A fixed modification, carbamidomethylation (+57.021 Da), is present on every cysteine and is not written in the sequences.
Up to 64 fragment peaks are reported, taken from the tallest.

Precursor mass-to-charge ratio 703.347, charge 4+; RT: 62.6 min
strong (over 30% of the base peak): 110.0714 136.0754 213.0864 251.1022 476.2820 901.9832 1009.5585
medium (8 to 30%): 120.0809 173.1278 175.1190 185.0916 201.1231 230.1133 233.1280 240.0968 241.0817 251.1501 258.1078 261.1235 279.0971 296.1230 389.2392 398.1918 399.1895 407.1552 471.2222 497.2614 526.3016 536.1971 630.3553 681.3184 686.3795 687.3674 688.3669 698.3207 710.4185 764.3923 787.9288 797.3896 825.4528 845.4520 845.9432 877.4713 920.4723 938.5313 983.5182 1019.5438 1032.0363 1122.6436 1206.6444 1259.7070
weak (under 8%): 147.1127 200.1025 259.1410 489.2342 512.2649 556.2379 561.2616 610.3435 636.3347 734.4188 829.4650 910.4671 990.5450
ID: DYQEPDPYLDESVHIALDLAHLEK
Probability: 99%
Mods: none
Chemical formula: C126H188N30O43
Share of listed intensity explained: 62%
Observed mass: 2809.359 Da
Residues the ladder does not order: D1-Y2, P5-D6, E11-V13, L19-A20, L22-E23
Interpreted peaks: 110.0714 imm. H, 136.0754 imm. Y, 147.1127 y1, 185.0916 internal-PD-28, 213.0864 internal-PD, 230.1133 internal-QE-28, 233.1280 internal-PY-28, 240.0968 internal-QE-18, 251.1022 a2, 251.1501 internal-HI, 258.1078 internal-QE, 261.1235 internal-PY, 279.0971 b2, 389.2392 y3, 407.1552 b3, 489.2342 internal-DPYL, 526.3016 y4, 536.1971 b4, 630.3553 y11(2+), 688.3669 y18(3+), 710.4185 y6, 787.9288 y14(2+), 825.4528 y7, 845.4520 y15(2+), 901.9832 y16(2+), 938.5313 y8, 983.5182 y17(2+), 1009.5585 y9, 1032.0363 y18(2+), 1122.6436 y10, 1259.7070 y11

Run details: Protease used: trypsin. These are HCD spectra acquired on Q Exactive.